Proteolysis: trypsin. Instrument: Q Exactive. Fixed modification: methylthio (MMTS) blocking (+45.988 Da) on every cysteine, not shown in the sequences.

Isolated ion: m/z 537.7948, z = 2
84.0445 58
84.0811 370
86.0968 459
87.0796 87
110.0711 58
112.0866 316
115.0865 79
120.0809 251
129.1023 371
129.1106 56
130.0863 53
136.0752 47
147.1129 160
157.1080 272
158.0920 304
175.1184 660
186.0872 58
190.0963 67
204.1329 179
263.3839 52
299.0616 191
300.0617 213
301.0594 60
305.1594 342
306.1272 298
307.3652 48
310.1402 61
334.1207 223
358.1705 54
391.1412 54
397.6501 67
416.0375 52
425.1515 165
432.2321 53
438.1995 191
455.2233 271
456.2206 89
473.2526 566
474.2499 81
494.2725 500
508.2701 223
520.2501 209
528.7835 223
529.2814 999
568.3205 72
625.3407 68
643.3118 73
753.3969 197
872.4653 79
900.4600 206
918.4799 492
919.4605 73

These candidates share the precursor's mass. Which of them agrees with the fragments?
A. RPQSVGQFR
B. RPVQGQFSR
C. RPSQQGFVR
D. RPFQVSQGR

Pick A, RPQSVGQFR.

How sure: 0.99
Interpreted peaks: 175.1184 -> y(1), 918.4799 -> y(8), 568.3205 -> b(5), 625.3407 -> b(6), 753.3969 -> b(7), 900.4600 -> b(8), 157.1080 -> y(1)-18, 158.0920 -> y(1)-17, 305.1594 -> y(2)-17, 432.2321 -> y(3)-18, 528.7835 -> precursor-18(2+), 529.2814 -> precursor-17(2+), 84.0445 -> immonium Q-17, 112.0866 -> immonium R-17, 120.0809 -> immonium F